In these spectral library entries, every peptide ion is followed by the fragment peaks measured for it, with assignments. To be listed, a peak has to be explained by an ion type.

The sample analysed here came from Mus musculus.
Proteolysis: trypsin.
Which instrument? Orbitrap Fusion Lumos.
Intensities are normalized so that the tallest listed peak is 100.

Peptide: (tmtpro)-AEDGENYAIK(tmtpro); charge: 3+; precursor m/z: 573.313
[451.320, 100%] y1+ / [136.076, 62%] immonium Y / [920.428, 61%] b6+
[564.404, 47%] y2+ / [806.385, 38%] b5+ / [677.344, 31%] b4+
[620.321, 30%] b3+ / [376.251, 25%] b1+ / [305.214, 23%] intact tag
[635.441, 21%] y3+ / [505.294, 19%] b2+ / [778.389, 9%] a5+
[892.433, 8%] a6+ / [1083.492, 7%] b7+
Confidence: secure, 99%

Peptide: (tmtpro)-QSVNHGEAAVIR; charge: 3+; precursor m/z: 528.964
[715.409, 100%] y7+ / [110.071, 70%] immonium H / [520.305, 44%] b2+
[175.119, 41%] y1+ / [733.416, 37%] b4+ / [433.273, 30%] b1+
[852.468, 28%] y8+ / [966.510, 22%] y9+ / [619.373, 21%] b3+
[658.388, 19%] y6+ / [426.738, 15%] y8++ / [305.214, 14%] intact tag
[1152.611, 14%] y11+ / [271.176, 13%] y2-NH3+ / [329.145, 12%] int. GEAA
[564.292, 11%] b8++ / [591.378, 10%] a3+ / [458.308, 10%] y4+
[502.294, 10%] b2-H2O+ / [258.108, 10%] int. GEA / [949.484, 8%] y9-NH3+
[158.092, 8%] y1-NH3+ / [492.310, 7%] a2+ / [288.203, 7%] y2+
[195.087, 7%] int. HG / [705.422, 6%] a4+ / [1135.585, 6%] y11-NH3+
[387.271, 6%] y3+
Confidence: secure, 99%

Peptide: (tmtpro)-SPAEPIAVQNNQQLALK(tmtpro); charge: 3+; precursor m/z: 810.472
[689.378, 100%] b4+ / [451.319, 63%] y1+ / [305.214, 35%] intact tag
[392.245, 33%] b1+ / [635.440, 29%] y3+ / [970.551, 27%] b7+
[564.403, 26%] y2+ / [899.514, 19%] b6+ / [560.336, 18%] b3+
[748.524, 16%] y4+ / [282.180, 11%] int. PIA / [1069.619, 10%] b8+
[661.381, 7%] a4+ / [876.579, 7%] y5+ / [871.517, 7%] a6+
[532.341, 7%] a3+ / [786.427, 6%] b5+ / [228.134, 6%] int. VQ
[298.139, 6%] int. PAE / [243.108, 5%] int. QN / [169.097, 5%] int. PA
[859.555, 5%] y5-NH3+
Confidence: secure, 99%

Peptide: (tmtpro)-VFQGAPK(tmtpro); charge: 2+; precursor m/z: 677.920
[548.372, 100%] y2+ / [404.282, 60%] b1+ / [305.214, 57%] intact tag
[451.320, 40%] y1+ / [376.287, 36%] a1+ / [736.430, 28%] b4+
[807.468, 25%] b5+ / [551.351, 20%] b2+ / [779.473, 15%] a5+
[619.409, 10%] y3+ / [951.556, 10%] y6+ / [120.080, 10%] immonium F
[333.155, 7%] int. FQG / [651.414, 6%] a3+ / [523.356, 5%] a2+
[787.464, 5%] y5-NH3+ / [804.489, 5%] y5+
Confidence: secure, 98%

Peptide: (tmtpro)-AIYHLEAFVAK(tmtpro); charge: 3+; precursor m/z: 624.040
[652.398, 100%] b3+ / [451.319, 87%] y1+ / [789.457, 79%] b4+
[110.071, 54%] immonium H / [1031.583, 50%] b6+ / [489.335, 35%] b2+
[522.356, 34%] y2+ / [1102.620, 32%] b7+ / [710.403, 31%] b10++
[305.214, 25%] intact tag / [621.425, 20%] y3+ / [136.075, 19%] immonium Y
[451.774, 16%] b5++ / [768.492, 15%] y4+ / [120.081, 12%] immonium F
[376.251, 11%] b1+ / [839.530, 8%] y5+ / [968.571, 7%] y6+
[243.134, 7%] int. LE / [761.460, 5%] a4+
Confidence: secure, 99%

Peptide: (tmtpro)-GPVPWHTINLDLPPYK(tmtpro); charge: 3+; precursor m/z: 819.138
[558.356, 100%] b3+ / [451.319, 93%] y1+ / [808.488, 83%] y4+
[110.071, 72%] immonium H / [711.435, 60%] y3+ / [530.362, 39%] a3+
[305.214, 34%] intact tag / [136.075, 29%] immonium Y / [813.494, 29%] a5+
[635.333, 24%] int. PWHTI / [841.488, 24%] b5+ / [362.235, 22%] b1+
[1061.584, 17%] b7-H2O+ / [614.382, 13%] y2+ / [490.279, 11%] b6++ iso1
[489.777, 10%] b6++ / [540.299, 9%] b7++ / [239.114, 9%] int. HT
[159.091, 8%] immonium W / [221.103, 8%] int. HT-H2O / [228.134, 8%] int. IN
[404.748, 7%] y4++ / [201.123, 7%] int. LD-CO / [645.356, 7%] b9-NH3++
[421.199, 6%] int. PWH / [229.118, 6%] int. LD / [343.160, 5%] int. NLD
Confidence: secure, 99%